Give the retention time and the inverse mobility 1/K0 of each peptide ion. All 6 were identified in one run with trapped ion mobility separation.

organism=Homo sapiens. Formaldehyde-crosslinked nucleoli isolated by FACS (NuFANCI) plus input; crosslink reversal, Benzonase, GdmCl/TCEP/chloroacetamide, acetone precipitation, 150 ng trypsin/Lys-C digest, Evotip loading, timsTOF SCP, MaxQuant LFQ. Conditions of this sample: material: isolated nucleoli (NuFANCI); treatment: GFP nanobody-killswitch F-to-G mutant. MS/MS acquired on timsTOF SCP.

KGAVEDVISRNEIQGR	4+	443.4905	23.4	0.751
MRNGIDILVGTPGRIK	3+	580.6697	35.5	0.880
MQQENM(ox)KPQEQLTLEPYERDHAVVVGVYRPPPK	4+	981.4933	33.6	1.124
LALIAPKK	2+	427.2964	21.9	0.787
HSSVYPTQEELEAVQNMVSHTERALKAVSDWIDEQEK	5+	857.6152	63.0	1.025
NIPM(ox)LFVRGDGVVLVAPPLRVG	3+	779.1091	56.0	0.940